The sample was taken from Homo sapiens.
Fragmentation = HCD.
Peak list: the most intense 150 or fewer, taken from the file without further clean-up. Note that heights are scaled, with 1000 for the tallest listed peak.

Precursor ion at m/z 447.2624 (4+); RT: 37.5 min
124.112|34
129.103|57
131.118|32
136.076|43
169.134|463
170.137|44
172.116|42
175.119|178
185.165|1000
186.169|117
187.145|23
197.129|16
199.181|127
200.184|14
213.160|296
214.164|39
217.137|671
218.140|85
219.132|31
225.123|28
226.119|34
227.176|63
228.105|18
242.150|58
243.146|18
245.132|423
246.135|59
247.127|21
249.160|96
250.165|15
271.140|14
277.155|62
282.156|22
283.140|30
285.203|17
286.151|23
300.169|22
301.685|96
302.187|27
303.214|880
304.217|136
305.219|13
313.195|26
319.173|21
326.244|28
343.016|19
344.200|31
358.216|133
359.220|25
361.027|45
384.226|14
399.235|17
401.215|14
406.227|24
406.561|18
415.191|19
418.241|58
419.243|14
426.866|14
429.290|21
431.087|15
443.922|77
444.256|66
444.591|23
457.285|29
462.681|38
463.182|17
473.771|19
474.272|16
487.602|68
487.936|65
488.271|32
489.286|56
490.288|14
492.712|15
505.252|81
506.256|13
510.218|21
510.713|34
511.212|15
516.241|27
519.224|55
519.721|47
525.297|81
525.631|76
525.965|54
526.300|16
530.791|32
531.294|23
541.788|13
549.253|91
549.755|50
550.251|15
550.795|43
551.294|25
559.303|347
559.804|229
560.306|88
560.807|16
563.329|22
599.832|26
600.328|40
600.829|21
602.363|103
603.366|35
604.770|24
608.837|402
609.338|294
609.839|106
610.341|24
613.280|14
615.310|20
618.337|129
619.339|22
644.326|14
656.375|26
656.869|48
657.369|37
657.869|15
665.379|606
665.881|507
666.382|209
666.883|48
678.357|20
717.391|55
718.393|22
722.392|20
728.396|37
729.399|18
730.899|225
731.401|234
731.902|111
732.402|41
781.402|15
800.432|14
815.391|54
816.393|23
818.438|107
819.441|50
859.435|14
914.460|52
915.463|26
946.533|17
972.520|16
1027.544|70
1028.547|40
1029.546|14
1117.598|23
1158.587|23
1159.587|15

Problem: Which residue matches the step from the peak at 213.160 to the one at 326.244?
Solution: The two peaks differ by 113.084; this matches leucine or isoleucine (L/I), residue mass 113.084.

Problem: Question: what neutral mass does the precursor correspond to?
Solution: By the relation M = (m/z − 1.00728) × 4, M is 1785.020 Da.

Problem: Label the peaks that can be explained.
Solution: y1 = 175.12 | y2 = 303.21 | y3 = 418.24 | y5 = 602.36 | y5^2+ = 301.69 | y6 = 717.39 | y7 = 818.44 | y8 = 946.53 | y8^2+ = 473.77 | y9^2+ = 530.79 | y10 = 1117.60 | y10^2+ = 559.30 | y11^2+ = 608.84 | y11^3+ = 406.23 | y12^2+ = 665.38 | y12^3+ = 443.92 | y13^2+ = 730.90 | y13^3+ = 487.60 | y14^3+ = 525.30 | b2 = 213.16 | b3 = 326.24 | b4 = 457.29 | y2-H2O = 285.20 | y3-NH3 = 401.22 | y7-H2O = 800.43 | y10-NH3^2+ = 550.80 | y11-H2O^2+ = 599.83 | y11-NH3^2+ = 600.33 | y12-H2O^2+ = 656.38 | y12-NH3^2+ = 656.87 | y13-NH3^2+ = 722.39 | a2 = 185.17 | a4 = 429.29 | int. II-CO = 199.18 | int. IM-CO = 217.14 | int. II = 227.18 | int. NK = 243.15 | int. IM = 245.13 | int. VGN = 271.14 | int. GNK = 300.17 | int. MLV = 344.20 | int. IIM = 358.22 | int. LVGN = 384.23 | int. VGNK = 399.24 | a2 13C = 186.17 | int. II-CO 13C = 200.18 | b2 13C = 214.16 | int. IM-CO 13C = 218.14 | int. IM 13C = 246.14 | y5^2+ 13C = 302.19 | y2 13C = 304.22 | y2 13C2 = 305.22 | int. IIM 13C = 359.22 | y11^3+ 13C = 406.56 | y3 13C = 419.24 | y12^3+ 13C = 444.26 | y12^3+ 13C2 = 444.59 | y8^2+ 13C = 474.27 | y13^3+ 13C = 487.94 | y13^3+ 13C2 = 488.27 | y14^3+ 13C = 525.63 | y14^3+ 13C2 = 525.97 | y14^3+ 13C3 = 526.30 | y9^2+ 13C = 531.29 | y10-NH3^2+ 13C = 551.29 | y10^2+ 13C = 559.80 | y10^2+ 13C2 = 560.31 | y10^2+ 13C3 = 560.81 | y11-NH3^2+ 13C = 600.83 | y5 13C = 603.37 | y11^2+ 13C = 609.34 | y11^2+ 13C2 = 609.84 | y11^2+ 13C3 = 610.34 | y12-NH3^2+ 13C = 657.37 | y12-NH3^2+ 13C2 = 657.87 | y12^2+ 13C = 665.88 | y12^2+ 13C2 = 666.38 | y12^2+ 13C3 = 666.88 | y6 13C = 718.39 | y13^2+ 13C = 731.40 | y13^2+ 13C2 = 731.90 | y13^2+ 13C3 = 732.40 | y7 13C = 819.44

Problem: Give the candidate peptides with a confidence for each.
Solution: VIIMLVGNKTDLADKR (prob. 99%)

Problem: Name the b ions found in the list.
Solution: b2, b3 and b4.

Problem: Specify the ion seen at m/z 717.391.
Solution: The peak at m/z 717.391 comes from y6, that is, the last 6 residues (DLADKR), charge 1+.